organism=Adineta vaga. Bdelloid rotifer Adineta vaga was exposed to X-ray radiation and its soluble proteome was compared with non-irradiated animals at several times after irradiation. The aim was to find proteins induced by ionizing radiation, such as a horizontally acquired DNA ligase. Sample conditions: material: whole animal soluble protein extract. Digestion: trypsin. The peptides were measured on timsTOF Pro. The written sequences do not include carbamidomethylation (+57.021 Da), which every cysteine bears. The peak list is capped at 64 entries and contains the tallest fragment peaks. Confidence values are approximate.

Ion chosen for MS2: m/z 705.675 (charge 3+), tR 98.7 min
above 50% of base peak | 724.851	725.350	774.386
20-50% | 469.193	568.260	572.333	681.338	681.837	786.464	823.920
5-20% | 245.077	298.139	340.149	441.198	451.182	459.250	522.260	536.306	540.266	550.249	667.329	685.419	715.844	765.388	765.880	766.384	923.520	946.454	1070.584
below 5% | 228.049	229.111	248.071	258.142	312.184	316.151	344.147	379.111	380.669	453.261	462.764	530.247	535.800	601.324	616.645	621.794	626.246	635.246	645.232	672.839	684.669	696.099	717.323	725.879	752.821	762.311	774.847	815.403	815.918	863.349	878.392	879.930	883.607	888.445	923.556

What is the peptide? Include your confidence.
{"(pyro)-QIDEVVSCMFHTILFHR": "almost certain"}

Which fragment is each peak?
y2 +HR	312.184
y3 +F	459.250
y4 +L	572.333
y5 +I	685.419
y6 +T	786.464
y7 +H	923.520
y8 +F	1070.584
y8^2+	535.800
y9^2+ +M	601.324
y10^2+ +C	681.338
y11^2+ +S	724.851
y12^2+ +V	774.386
y13^2+ +V	823.920
y14^2+ +E	888.445
b3 +(pyro)-QID	340.149
b4 +E	469.193
b5 +V	568.260
b6 +V	667.329
y7-18^2+	453.261
y11-18^2+	715.844
y12-18^2+	765.388
y12-17^2+	765.880
y13-17^2+	815.403
y14-17^2+	879.930
b4-18	451.182
b5-18	550.249
a4	441.198
a5	540.266
int(DE)	245.077
int(SC)	248.071
int(DEV)	344.147
int(SCM)	379.111
y10^2+ iso1	681.837
y11^2+ iso1	725.350
y12-17^2+ iso1	766.384

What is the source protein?
Autophagy-related protein 101 (EDS130_LOCUS16960, A0A814JQK2, Adineta ricciae), residues 16 to 32 (other genes whose proteins hold it: 7).

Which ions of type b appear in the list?
b3, b4, b5 and b6.

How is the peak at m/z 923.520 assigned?
Ion: y7. m/z: 923.520. Corresponds to the last 7 residues (HTILFHR), charge 1+.